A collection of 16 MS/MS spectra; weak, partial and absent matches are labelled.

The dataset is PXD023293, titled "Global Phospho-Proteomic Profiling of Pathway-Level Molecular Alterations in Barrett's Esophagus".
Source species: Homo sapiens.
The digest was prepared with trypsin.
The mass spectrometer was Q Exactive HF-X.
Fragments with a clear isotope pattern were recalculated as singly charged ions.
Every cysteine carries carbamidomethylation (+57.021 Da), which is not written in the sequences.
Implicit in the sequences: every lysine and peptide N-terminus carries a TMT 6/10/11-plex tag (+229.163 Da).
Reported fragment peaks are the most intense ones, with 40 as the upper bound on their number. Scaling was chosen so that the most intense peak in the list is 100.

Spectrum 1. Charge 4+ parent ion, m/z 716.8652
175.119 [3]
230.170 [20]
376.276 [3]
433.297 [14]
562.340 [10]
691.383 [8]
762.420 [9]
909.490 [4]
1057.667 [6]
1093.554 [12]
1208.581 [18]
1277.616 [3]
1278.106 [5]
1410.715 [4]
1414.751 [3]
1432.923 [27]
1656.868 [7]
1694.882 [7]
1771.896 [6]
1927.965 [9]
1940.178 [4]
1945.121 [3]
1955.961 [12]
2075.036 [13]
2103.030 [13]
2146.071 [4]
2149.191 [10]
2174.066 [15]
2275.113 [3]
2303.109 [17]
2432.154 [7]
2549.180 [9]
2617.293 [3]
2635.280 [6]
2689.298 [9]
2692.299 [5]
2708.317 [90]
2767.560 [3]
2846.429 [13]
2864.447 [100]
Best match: CCKADDKETCFAEEGK
Confidence: confident
Neutral mass: 2863.432 Da
Peak assignments: 376.276: y1; 433.297: y2; 562.340: y3; 691.383: y4; 762.420: y5; 909.490: y6; 1656.868: y10; 1771.896: y11; 1093.554: b5; 1208.581: b6; 1694.882: b8; 1955.961: b10; 2103.030: b11; 2174.066: b12; 2303.109: b13; 2432.154: b14; 1927.965: a10; 2075.036: a11; 2146.071: a12; 2275.113: a13; 2864.447: parent; 230.170: cleaved tag

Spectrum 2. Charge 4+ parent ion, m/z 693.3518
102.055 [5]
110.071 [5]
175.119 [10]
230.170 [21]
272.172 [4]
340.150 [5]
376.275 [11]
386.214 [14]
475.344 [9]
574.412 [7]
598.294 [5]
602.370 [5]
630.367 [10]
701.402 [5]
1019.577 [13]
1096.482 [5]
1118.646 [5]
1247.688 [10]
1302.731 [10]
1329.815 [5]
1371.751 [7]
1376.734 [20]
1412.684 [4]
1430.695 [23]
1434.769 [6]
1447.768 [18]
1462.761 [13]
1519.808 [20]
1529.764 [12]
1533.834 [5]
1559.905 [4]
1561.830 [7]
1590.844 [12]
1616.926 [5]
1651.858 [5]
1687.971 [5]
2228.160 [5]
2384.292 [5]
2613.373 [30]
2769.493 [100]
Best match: TLADAEDKCVIEGNNCTFVR
Confidence: fairly confident
Neutral mass: 2769.378 Da
Peak assignments: 175.119: y1; 1096.482: y9; 630.367: b4; 701.402: b5; 1302.731: b8; 1462.761: b9; 1561.830: b10; 602.370: a4; 1434.769: a9; 1533.834: a10; 102.055: imm(E); 230.170: cleaved tag

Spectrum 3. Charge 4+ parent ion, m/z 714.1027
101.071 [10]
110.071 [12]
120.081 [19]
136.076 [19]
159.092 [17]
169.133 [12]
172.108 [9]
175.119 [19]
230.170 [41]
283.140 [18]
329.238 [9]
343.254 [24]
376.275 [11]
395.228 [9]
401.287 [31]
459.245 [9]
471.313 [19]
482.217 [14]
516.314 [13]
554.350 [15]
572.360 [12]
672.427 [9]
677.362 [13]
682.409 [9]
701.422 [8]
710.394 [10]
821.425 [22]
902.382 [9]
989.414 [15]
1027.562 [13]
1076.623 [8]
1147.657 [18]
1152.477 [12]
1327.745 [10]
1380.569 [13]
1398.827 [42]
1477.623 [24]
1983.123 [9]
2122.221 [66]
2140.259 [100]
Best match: LQTQPPSLPGQPPMYSGTFDCFR
Confidence: fairly confident
Neutral mass: 2852.382 Da
Peak assignments: 175.119: y1; 482.217: y3; 902.382: y7; 989.414: y8; 1152.477: y9; 1380.569: y11; 1477.623: y12; 343.254: b1; 471.313: b2; 572.360: b3; 554.350: b3-H2O; 682.409: b4-H2O; 1076.623: b8-H2O; 283.140: internal PGQ; 395.228: internal PPSL; 101.071: imm(Q); 120.081: imm(F); 136.076: imm(Y); 230.170: cleaved tag

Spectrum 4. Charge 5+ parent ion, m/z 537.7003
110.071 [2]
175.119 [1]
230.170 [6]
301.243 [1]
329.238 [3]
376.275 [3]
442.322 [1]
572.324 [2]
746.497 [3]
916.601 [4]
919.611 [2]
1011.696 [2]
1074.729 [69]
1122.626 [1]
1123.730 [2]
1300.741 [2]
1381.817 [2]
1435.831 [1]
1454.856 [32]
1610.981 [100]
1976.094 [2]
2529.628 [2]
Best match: VQDHSKAEDEWKAQVAR
Confidence: fairly confident
Neutral mass: 2683.465 Da
Peak assignments: 175.119: y1; 1976.094: y13; 329.238: b1; 572.324: b3; 301.243: a1; 110.071: imm(H); 230.170: cleaved tag

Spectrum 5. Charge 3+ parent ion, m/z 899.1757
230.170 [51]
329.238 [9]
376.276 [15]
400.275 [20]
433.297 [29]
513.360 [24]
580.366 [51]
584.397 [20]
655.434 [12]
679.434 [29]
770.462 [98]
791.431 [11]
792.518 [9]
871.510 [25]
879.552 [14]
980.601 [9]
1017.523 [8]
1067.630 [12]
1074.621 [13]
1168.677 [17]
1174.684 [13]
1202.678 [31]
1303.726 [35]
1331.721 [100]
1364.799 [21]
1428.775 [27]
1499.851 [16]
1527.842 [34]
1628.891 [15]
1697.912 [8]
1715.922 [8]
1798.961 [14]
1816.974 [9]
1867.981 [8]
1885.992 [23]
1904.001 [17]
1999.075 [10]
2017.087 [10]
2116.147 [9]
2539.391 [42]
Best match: TEEKQQEPVTSTSLVFGK
Confidence: confident
Neutral mass: 2694.505 Da
Peak assignments: 376.276: y1; 433.297: y2; 580.366: y3; 679.434: y4; 792.518: y5; 879.552: y6; 980.601: y7; 1067.630: y8; 1168.677: y9; 1364.799: y11; 1074.621: b5; 1202.678: b6; 1331.721: b7; 1428.775: b8; 1527.842: b9; 1628.891: b10; 1715.922: b11; 1816.974: b12; 1904.001: b13; 2017.087: b14; 2116.147: b15; 1697.912: b11-H2O; 1798.961: b12-H2O; 1885.992: b13-H2O; 1999.075: b14-H2O; 1174.684: a6; 1303.726: a7; 1499.851: a9; 230.170: cleaved tag

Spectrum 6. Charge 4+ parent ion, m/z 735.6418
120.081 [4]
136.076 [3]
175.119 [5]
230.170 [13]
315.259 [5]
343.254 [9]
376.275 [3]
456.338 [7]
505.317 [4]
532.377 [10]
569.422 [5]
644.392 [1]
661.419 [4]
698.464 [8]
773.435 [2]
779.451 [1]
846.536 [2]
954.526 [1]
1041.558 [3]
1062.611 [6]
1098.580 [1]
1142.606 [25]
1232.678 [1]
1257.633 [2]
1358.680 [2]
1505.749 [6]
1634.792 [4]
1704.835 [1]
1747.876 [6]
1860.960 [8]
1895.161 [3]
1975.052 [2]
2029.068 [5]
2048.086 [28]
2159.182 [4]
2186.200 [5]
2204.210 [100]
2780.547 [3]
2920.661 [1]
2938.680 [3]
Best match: YLSSVSSQETQGGPLAPMTGTIEK
Confidence: tentative
Neutral mass: 2938.538 Da
Peak assignments: 376.275: y1; 505.317: y2; 779.451: b5; 136.076: imm(Y); 230.170: cleaved tag

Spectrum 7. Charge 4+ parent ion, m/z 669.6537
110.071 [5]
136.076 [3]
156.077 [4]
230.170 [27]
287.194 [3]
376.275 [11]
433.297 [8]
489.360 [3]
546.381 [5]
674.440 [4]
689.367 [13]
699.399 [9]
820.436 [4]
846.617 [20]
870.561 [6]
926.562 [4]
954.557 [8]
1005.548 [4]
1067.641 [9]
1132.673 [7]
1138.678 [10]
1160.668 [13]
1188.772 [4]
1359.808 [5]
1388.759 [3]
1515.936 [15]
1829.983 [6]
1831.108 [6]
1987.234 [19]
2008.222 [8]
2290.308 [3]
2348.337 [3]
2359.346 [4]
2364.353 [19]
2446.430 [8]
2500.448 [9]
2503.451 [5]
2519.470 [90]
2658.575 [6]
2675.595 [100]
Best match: GLSSDNKPMVNLDKLK
Confidence: confident
Neutral mass: 2674.586 Da
Peak assignments: 376.275: y1; 489.360: y2; 846.617: y3; 1188.772: y6; 1515.936: y9; 1987.234: y11; 287.194: b1; 689.367: b5; 1160.668: b7; 1388.759: b9; 1829.983: b13; 1132.673: a7; 2675.595: parent; 230.170: cleaved tag

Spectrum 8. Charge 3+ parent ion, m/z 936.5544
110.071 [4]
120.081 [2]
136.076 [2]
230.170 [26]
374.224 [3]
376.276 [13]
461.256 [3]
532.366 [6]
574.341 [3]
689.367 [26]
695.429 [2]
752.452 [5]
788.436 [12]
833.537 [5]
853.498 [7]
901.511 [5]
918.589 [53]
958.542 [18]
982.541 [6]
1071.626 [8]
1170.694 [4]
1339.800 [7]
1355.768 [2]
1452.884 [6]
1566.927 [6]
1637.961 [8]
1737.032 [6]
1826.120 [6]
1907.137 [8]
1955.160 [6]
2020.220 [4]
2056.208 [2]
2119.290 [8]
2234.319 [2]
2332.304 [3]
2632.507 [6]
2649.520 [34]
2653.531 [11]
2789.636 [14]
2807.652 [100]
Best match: GSSIDVLGIVANLKETGYGVK
Confidence: confident
Neutral mass: 2806.641 Da
Peak assignments: 376.276: y1; 532.366: y3; 695.429: y4; 752.452: y5; 853.498: y6; 982.541: y7; 1339.800: y8; 1452.884: y9; 1566.927: y10; 1637.961: y11; 1737.032: y12; 1907.137: y14; 2020.220: y15; 2119.290: y16; 2234.319: y17; 374.224: b2; 461.256: b3; 574.341: b4; 689.367: b5; 788.436: b6; 901.511: b7; 958.542: b8; 1071.626: b9; 1170.694: b10; 1355.768: b12; 1826.120: b14; 1955.160: b15; 2056.208: b16; 2807.652: parent; 136.076: imm(Y); 230.170: cleaved tag

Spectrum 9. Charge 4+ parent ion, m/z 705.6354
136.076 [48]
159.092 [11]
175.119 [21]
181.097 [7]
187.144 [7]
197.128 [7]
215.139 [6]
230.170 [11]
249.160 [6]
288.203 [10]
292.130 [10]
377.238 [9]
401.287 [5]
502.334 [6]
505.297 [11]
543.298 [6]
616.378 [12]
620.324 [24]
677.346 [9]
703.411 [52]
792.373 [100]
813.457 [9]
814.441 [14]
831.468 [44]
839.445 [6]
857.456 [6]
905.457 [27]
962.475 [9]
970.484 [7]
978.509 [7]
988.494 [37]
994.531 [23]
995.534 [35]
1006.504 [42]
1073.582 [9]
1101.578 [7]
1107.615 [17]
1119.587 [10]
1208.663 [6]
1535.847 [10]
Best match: TPDINSLWQSGDVWKEEK
Confidence: tentative
Neutral mass: 2818.512 Da
Peak assignments: 1535.847: y9; 543.298: b3; 857.456: b6; 1073.582: y14-H2O++; 839.445: b6-H2O; 159.092: imm(W); 230.170: cleaved tag

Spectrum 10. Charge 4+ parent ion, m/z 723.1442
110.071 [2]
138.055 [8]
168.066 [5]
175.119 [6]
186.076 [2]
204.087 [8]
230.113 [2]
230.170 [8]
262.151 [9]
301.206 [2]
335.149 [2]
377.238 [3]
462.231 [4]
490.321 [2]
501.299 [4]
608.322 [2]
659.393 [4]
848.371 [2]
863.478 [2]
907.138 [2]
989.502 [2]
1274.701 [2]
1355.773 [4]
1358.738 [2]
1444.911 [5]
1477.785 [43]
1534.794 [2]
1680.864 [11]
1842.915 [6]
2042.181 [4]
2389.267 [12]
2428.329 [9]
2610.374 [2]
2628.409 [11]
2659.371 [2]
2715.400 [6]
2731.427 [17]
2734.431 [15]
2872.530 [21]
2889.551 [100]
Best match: RDPEVGKDELSKPSSDAESR
Confidence: fairly confident
Neutral mass: 2888.548 Da
Peak assignments: 175.119: y1; 262.151: y2; 462.231: y4; 848.371: y8; 1534.794: y12; 2389.267: y18; 501.299: b2; 1355.773: b8; 2042.181: b12; 2428.329: b16; 2628.409: b18; 2889.551: parent; 230.170: cleaved tag

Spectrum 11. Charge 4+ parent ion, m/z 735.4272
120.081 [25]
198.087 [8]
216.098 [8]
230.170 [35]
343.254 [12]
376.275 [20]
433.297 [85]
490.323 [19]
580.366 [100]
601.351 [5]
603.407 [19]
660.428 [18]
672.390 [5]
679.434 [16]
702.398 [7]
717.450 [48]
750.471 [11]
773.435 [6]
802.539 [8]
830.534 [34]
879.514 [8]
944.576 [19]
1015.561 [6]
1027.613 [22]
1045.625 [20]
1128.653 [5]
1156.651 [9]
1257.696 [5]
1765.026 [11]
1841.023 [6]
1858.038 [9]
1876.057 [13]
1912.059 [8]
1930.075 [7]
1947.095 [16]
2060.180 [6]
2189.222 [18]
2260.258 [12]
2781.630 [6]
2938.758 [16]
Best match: LFIGGLNTETNEKALEAVFGK
Confidence: confident
Neutral mass: 2937.680 Da
Peak assignments: 376.275: y1; 433.297: y2; 580.366: y3; 679.434: y4; 750.471: y5; 879.514: y6; 1765.026: y12; 343.254: b1; 490.323: b2; 603.407: b3; 660.428: b4; 717.450: b5; 830.534: b6; 944.576: b7; 1045.625: b8; 1876.057: b13; 1947.095: b14; 2060.180: b15; 2189.222: b16; 2260.258: b17; 1027.613: b8-H2O; 1156.651: b9-H2O; 1257.696: b10-H2O; 1858.038: b13-H2O; 1930.075: b14-NH3; 802.539: a6; 198.087: internal NT-H2O; 216.098: internal NT; 601.351: internal NEK; 672.390: internal NEKA; 702.398: internal TNEK; 120.081: imm(F); 230.170: cleaved tag

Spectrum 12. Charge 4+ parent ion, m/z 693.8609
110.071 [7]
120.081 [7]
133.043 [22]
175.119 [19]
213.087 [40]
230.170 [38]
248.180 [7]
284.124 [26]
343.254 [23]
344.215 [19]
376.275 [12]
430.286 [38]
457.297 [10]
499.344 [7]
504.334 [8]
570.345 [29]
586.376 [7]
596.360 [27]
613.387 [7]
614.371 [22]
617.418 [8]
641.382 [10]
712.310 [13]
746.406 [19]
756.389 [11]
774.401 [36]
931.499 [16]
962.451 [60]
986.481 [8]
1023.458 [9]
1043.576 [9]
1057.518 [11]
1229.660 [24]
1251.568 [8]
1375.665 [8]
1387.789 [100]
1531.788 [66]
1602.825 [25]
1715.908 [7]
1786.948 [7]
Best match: LSPSCPDALAPKDPCTANPFR
Confidence: confident
Neutral mass: 2771.414 Da
Peak assignments: 175.119: y1; 962.451: y8; 1531.788: y11; 1602.825: y12; 1715.908: y13; 1786.948: y14; 343.254: b1; 430.286: b2; 614.371: b4; 774.401: b5; 986.481: b7; 1057.518: b8; 596.360: b4-H2O; 756.389: b5-H2O; 499.344: a3; 586.376: a4; 746.406: a5; 213.087: internal PD; 284.124: internal PDA; 570.345: internal PKD; 641.382: internal APKD; 120.081: imm(F); 133.043: imm(C(cam)); 230.170: cleaved tag

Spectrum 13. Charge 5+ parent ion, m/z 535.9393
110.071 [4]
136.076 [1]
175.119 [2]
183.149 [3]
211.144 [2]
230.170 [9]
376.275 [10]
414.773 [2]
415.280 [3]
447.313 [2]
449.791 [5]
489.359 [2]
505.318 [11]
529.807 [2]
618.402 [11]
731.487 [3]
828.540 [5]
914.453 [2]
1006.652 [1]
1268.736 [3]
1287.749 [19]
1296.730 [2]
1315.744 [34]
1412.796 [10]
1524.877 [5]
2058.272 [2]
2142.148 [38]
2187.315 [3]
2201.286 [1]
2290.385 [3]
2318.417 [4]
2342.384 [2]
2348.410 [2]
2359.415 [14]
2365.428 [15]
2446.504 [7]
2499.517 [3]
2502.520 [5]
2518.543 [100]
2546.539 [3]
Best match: QKEEQKKLEELK
Confidence: fairly confident
Neutral mass: 2674.660 Da
Peak assignments: 376.275: y1; 489.359: y2; 618.402: y3; 2058.272: b9; 2187.315: b10; 230.170: cleaved tag

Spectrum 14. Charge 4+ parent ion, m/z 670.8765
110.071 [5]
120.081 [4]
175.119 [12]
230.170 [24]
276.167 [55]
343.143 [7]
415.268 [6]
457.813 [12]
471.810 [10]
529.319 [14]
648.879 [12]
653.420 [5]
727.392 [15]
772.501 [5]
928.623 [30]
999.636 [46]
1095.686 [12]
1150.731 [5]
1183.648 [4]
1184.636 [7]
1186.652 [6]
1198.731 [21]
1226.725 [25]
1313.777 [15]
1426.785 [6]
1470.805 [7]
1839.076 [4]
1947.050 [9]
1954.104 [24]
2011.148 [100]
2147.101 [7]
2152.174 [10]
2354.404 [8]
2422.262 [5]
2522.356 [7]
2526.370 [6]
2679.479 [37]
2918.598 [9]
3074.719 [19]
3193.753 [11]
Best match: EGLPLTIAADRKDDLPPNMR
Confidence: fairly confident
Neutral mass: 2679.477 Da
Peak assignments: 175.119: y1; 727.392: y6; 1470.805: y10; 2152.174: y17; 529.319: b3; 1839.076: b13; 1954.104: b14; 230.170: cleaved tag

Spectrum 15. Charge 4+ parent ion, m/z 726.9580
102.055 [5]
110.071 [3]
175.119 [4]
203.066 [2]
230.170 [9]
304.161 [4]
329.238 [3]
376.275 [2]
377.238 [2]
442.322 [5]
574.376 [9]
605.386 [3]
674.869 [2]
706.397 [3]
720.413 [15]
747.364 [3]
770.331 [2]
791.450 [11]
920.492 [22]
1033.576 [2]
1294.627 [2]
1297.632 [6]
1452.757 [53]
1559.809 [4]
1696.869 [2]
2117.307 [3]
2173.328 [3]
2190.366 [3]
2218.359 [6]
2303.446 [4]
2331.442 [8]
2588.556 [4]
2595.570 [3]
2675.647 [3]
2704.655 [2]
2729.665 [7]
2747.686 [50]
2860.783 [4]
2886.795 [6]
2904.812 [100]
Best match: LKKTETQEKNTLPTK
Confidence: fairly confident
Neutral mass: 2903.803 Da
Peak assignments: 376.275: y1; 574.376: y3; 2117.307: b10; 2218.359: b11; 2331.442: b12; 2190.366: a11; 2303.446: a12; 2904.812: parent; 102.055: imm(E); 230.170: cleaved tag

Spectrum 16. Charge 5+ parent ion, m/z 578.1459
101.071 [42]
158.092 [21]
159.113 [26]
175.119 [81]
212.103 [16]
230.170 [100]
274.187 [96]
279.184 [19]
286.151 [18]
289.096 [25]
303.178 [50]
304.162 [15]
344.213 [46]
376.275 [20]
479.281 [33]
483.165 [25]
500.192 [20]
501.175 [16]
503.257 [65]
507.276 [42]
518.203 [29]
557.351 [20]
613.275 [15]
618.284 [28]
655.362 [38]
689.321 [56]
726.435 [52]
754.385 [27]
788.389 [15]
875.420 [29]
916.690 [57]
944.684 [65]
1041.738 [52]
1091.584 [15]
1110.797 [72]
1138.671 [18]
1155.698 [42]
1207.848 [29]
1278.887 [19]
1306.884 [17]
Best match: KKPPPAPEGKGEPGPNDVR
Confidence: fairly confident
Neutral mass: 2885.693 Da
Peak assignments: 175.119: y1; 274.187: y2; 503.257: y4; 754.385: y7; 944.684: b2; 1041.738: b3; 1306.884: b6; 158.092: y1-NH3; 916.690: a2; 1278.887: a6; 230.170: cleaved tag